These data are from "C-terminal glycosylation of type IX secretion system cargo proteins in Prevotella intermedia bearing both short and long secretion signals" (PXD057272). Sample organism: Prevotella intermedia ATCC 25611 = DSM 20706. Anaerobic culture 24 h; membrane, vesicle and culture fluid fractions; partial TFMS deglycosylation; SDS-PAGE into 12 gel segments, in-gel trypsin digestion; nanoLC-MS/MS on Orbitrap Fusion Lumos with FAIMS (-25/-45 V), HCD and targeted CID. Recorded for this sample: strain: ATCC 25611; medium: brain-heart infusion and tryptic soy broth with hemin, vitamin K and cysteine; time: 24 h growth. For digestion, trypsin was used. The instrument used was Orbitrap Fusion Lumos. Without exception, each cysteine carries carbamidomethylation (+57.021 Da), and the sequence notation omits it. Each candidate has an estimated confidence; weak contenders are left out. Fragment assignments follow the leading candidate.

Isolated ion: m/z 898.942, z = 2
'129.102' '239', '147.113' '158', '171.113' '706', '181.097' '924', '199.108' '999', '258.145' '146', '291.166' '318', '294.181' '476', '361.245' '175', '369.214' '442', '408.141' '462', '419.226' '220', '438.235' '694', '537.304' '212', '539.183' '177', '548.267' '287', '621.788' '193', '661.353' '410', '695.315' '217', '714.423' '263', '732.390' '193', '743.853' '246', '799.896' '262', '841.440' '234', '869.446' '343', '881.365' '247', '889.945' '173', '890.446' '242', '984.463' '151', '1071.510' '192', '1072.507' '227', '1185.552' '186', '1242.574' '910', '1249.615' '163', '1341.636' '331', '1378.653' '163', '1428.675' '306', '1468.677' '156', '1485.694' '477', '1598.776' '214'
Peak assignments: 147.113: y1+; 291.166: y3+; 419.226: y4+; 548.267: y5+; 661.353: y6+; 732.390: y7+; 869.446: y8+; 1071.510: y10+; 1185.552: y11+; 1242.574: y12+; 621.788: y12++; 1341.636: y13+; 1428.675: y14+; 1485.694: y15+; 1598.776: y16+; 799.896: y16++; 199.108: b2+; 369.214: b4+; 1249.615: b13+; 1378.653: b14+; 129.102: y1-H2O+; 1468.677: y15-NH3+; 181.097: b2-H2O+; 294.181: b3-H2O+; 438.235: b5-H2O+; 537.304: b6-H2O+; 171.113: a2+; 889.945: parent-H2O++; 258.145: internal IGS; 890.446: parent-H2O++ 13C; 1072.507: y10+ 13C
Top candidate: [Delta:H(2)C(2)]-ATIGSVGNSDHALEQSGK
ID confidence: probable
Modifications: an acetaldehyde adduct on the N-terminus; Backbone bonds with an ion: 14 of 17; Protein: Large ribosomal subunit protein uL2 (rplB, A0A0S3UJG9); Taxon: Prevotella intermedia; Observed mass: 1795.869 Da; Residues the ladder does not order: A1-T2, S9-D10, S16-G17